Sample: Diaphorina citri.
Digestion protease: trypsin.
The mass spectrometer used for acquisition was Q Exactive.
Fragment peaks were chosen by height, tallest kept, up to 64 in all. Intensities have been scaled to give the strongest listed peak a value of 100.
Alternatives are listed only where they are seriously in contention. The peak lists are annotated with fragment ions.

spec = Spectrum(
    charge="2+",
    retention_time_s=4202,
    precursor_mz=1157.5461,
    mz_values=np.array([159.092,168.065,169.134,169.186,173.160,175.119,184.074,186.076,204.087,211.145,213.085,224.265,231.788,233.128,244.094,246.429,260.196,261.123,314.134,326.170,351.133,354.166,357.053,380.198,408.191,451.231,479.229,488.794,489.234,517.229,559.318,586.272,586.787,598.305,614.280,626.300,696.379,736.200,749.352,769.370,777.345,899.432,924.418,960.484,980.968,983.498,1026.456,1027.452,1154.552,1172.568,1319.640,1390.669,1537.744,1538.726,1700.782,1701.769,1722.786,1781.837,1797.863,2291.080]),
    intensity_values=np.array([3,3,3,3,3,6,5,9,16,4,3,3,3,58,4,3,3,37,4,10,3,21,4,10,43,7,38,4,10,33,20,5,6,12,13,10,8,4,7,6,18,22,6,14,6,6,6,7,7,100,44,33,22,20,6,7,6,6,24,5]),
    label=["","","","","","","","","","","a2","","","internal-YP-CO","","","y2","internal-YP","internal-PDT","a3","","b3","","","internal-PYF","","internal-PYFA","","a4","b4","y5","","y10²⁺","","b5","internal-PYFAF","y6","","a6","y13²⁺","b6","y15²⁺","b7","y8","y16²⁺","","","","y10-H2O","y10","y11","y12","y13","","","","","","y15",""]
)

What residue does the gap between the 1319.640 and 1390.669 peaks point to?
Gap of 71.029 observed, consistent with residue mass 71.037 for alanine (A).

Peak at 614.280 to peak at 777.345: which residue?
gap=163.065; residue=tyrosine (Y); residue mass=163.063

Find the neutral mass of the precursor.
Using (m/z − 1.00728) × 2, the mass is 2313.078 Da.

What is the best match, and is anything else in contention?
[Gln->pyro-Glu]-QEIYPYFAFPDTYHGNQLK (very strong)